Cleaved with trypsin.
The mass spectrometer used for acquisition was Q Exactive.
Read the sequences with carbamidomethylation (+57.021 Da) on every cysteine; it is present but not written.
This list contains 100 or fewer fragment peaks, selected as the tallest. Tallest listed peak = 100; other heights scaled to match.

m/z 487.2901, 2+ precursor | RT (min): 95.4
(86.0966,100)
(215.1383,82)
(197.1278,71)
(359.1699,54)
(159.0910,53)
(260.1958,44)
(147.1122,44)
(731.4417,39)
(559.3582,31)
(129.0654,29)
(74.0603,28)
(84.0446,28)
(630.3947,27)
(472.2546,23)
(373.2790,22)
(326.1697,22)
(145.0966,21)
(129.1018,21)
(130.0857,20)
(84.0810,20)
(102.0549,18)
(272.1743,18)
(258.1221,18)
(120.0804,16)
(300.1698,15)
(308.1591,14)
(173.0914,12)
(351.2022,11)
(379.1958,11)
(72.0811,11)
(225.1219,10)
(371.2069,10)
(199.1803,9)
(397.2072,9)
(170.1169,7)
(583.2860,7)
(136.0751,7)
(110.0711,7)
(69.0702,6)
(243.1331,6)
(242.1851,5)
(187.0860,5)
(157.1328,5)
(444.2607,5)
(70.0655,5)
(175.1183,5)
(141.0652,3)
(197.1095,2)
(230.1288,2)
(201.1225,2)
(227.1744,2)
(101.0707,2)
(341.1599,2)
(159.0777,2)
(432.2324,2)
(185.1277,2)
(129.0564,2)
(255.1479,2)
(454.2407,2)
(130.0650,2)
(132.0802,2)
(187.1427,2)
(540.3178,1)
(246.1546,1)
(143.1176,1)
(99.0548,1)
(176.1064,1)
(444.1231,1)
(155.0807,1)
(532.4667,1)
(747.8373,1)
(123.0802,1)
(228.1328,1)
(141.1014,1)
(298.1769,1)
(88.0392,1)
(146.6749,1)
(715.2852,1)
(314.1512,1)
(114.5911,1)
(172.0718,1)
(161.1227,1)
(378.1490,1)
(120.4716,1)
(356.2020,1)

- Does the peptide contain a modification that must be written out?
  Modifications to report: none.

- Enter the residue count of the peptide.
  8 amino acid residues.

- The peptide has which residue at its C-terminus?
  K, lysine.

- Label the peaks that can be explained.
  * 147.1122 = y1
* 260.1958 = y2
* 373.2790 = y3
* 559.3582 = y4
* 630.3947 = y5
* 731.4417 = y6
* 243.1331 = b2
* 129.1018 = y1-H2O
* 130.0857 = y1-NH3
* 242.1851 = y2-H2O
* 225.1219 = b2-H2O
* 326.1697 = b3-H2O
* 397.2072 = b4-H2O
* 583.2860 = b5-H2O
* 102.0549 = a1
* 215.1383 = a2
* 145.0966 = TA-CO internal
* 155.0807 = TA-H2O internal
* 173.0914 = TA internal
* 199.1803 = II-CO internal
* 227.1744 = II internal
* 230.1288 = AW-CO internal
* 258.1221 = AW internal
* 272.1743 = WI-CO internal
* 300.1698 = WI internal
* 341.1599 = TAW-H2O internal
* 359.1699 = TAW internal
* 371.2069 = AWI internal
* 472.2546 = ITAW internal
* 74.0603 = immonium T
* 84.0446 = immonium E-H2O
* 84.0810 = immonium K-NH3
* 86.0966 = immonium L/I
* 159.0910 = immonium W

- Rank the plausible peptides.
  EITAWIIK
Match probability: 99%

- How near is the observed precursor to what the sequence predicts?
  The calculated m/z equals 487.2895; accordingly, the error equals +1.3 ppm.

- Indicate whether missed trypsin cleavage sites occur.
  There are none.

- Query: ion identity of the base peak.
  m/z 86.0966 is assigned as immonium L/I, that is, the immonium ion of leucine or isoleucine.

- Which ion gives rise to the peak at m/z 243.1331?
  The peak at m/z 243.1331 comes from b2, that is, the first 2 residues (EI), charge 1+.